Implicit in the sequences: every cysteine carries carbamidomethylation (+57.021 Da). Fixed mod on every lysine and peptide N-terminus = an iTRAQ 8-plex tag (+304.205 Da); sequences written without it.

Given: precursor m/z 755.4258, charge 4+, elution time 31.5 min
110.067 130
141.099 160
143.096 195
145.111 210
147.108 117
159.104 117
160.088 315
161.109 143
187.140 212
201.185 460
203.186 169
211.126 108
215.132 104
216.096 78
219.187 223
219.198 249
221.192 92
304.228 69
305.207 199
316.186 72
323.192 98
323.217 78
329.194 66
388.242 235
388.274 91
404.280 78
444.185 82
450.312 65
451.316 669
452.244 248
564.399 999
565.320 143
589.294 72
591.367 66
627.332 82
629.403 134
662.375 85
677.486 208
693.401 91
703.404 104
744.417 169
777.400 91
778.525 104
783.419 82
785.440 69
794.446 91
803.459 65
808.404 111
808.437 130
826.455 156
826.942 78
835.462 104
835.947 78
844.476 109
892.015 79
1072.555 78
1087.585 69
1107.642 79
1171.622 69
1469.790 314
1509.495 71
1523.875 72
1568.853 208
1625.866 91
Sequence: M[Oxidation]IQDGKGDVTITNDGATILK (99%)
Modified residues: oxidation on M1 | Error: -3.1 ppm | Matched intensity: 39% | Bonds covered: 11 of 19 | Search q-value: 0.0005 | Protein match: T-complex protein 1 subunit delta (Cct4, P80315) | Residues: 60-79 | Neutral mass: 3017.674 Da
Explained peaks:
110.067 130 ?
141.099 160 ?
143.096 195 ?
145.111 210 ?
147.108 117 ?
159.104 117 ?
160.088 315 ?
161.109 143 ?
187.140 212 ?
201.185 460 ?
203.186 169 ?
211.126 108 ?
215.132 104 ?
216.096 78 ?
219.187 223 ?
219.198 249 ?
221.192 92 ?
304.228 69 ?
305.207 199 ?
316.186 72 internal-TIT
323.192 98 ?
323.217 78 ?
329.194 66 ?
388.242 235 ?
388.274 91 ?
404.280 78 ?
444.185 82 ?
450.312 65 ?
451.316 669 y1
452.244 248 b1
564.399 999 y2
565.320 143 ?
589.294 72 ?
591.367 66 ?
627.332 82 ?
629.403 134 ?
662.375 85 internal-DGKG
677.486 208 y3
693.401 91 b3
703.404 104 ?
744.417 169 b4-CH4SO
777.400 91 ?
778.525 104 y4
783.419 82 ?
785.440 69 ?
794.446 91 ?
803.459 65 ?
808.404 111 b4
808.437 130 ?
826.455 156 b10-H2O^2+
826.942 78 b10-NH3^2+
835.462 104 b10^2+
835.947 78 ?
844.476 109 ?
892.015 79 b11^2+
1072.555 78 ?
1087.585 69 ?
1107.642 79 ?
1171.622 69 b17^2+
1469.790 314 b8
1509.495 71 ?
1523.875 72 ?
1568.853 208 b9
1625.866 91 ?

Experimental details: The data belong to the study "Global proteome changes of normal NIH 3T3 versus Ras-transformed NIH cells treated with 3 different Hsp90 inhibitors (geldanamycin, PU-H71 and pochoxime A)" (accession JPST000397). The biological material was derived from Mus musculus. Experimental condition: material: cultured fibroblast cells; time: 24 h treatment; medium: DMEM with 10% fetal bovine serum; mixed in run: normal NIH-3T3 and Ras-transformed NIH-3T3 cells treated with vehicle (DMSO), geldanamycin, PU-H71 or pochoxime A. The sample was digested using trypsin. Which instrument? TripleTOF 5600.